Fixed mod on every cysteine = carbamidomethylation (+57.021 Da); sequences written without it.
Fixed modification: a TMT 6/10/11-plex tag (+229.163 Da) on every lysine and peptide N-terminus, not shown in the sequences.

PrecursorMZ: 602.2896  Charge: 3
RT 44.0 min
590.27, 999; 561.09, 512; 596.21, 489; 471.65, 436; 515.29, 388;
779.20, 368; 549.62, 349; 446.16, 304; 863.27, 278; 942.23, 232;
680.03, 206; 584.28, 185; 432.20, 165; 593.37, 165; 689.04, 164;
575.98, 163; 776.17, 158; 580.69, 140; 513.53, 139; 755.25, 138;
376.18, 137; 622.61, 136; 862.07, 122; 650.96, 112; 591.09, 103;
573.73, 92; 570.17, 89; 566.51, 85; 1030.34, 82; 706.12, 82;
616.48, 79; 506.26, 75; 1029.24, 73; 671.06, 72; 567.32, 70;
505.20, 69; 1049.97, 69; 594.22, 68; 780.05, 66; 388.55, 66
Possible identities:
* SLDAYYSSQDPSSR, probability 0.99
Mods: only the fixed ones | Formula: C74[13C]4H118N19[15N]O29 | Theoretical neutral mass: 1803.8478 Da | Matched intensity: 57% | Source protein: Neuronal vesicle trafficking-associated protein 2 (Nsg2, P47759) | Location: 116-129 | Taxon: Mus musculus | Cleavage: one end was not made by the enzyme | Residues whose order the peaks leave open: S1-Y5, P11-R14
Identified fragments:
mz,ion
388.55,y7²⁺
432.20,y8²⁺
446.16,y4
471.65,b6²⁺
506.26,b7-H2O²⁺
513.53,y9²⁺
515.29,b7²⁺
549.62,b8-H2O²⁺
561.09,y5
596.21,parent-H2O³⁺
622.61,b9²⁺
689.04,y6
776.17,y7
779.20,b5
780.05,b5+i
863.27,y8
942.23,b6
1029.24,b7

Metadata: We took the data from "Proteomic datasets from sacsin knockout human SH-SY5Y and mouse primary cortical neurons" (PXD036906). organism=Mus musculus. Cleavage enzyme: trypsin. Fragmentation type: CID. Fragment m/z values are accurate only to about 0.5.